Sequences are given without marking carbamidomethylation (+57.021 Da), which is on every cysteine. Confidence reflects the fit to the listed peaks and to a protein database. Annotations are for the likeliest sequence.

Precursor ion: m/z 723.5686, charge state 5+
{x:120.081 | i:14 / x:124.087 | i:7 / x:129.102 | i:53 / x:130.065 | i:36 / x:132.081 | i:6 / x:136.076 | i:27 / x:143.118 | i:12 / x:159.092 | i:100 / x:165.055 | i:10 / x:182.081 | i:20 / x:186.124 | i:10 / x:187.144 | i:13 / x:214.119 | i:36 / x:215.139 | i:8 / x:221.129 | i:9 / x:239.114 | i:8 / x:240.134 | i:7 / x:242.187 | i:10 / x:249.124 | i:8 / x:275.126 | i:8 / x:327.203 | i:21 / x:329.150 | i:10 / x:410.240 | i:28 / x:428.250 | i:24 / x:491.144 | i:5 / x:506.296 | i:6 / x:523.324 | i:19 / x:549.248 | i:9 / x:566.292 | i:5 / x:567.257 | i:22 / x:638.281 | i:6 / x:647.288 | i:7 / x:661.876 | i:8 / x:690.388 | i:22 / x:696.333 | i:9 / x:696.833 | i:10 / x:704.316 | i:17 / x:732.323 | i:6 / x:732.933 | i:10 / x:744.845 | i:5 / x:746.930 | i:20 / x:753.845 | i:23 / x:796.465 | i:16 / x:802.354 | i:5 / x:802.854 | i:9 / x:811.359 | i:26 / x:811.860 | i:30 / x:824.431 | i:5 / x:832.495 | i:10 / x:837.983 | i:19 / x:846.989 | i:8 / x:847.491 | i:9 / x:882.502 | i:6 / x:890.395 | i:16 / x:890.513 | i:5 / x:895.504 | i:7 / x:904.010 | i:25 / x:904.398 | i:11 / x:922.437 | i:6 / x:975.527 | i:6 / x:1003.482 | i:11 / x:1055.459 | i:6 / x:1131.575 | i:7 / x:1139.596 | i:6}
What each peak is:
mz,ion
120.081,immonium F
136.076,immonium Y
159.092,immonium W
182.081,y_1
186.124,a_2
187.144,int. LT-CO
214.119,b_2
215.139,int. LT
221.129,int. TF-CO
239.114,int. HT
242.187,int. LK
249.124,int. TF
275.126,y_4-H2O++
327.203,b_3
329.150,y_2
410.240,b_4-H2O
428.250,b_4
491.144,int. DDME
506.296,int. TLKY
523.324,b_5-H2O
549.248,y_4-H2O
566.292,y_8++
567.257,y_4
696.333,y_10++
696.833,y_10++ isotope
704.316,y_5
744.845,y_11-H2O++
753.845,y_11++
796.465,b_14++
802.354,y_12-H2O++
802.854,y_12-NH3++
811.359,y_12++
811.860,y_12++ isotope
832.495,b_7
837.983,b_15-H2O++
846.989,b_15++
847.491,b_15++ isotope
890.395,y_6
895.504,b_16-NH3++
904.010,b_16++
904.398,y_13++
1003.482,y_7
1131.575,y_8
Likeliest peptide: (carb)-GILTLKYPIEHGIITNWDDMEKIWHHTFY, 99%
Precursor mass error: +5.6 ppm | Bond coverage: 17 of 28 | Neutral mass: 3612.807 Da | Order taken from the database: G1-I2, L5-Y7, P8-I14, M20-E21, H26-T27

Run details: Organism of origin: Homo sapiens. Sample conditions: clinical group: histologically normal; time: adult; material: natural killer cells; extract: basic reversed-phase peptide fractionation; method: basic reversed-phase fractionation, LTQ Orbitrap Elite; fraction: 04. How were the ions fragmented? By HCD.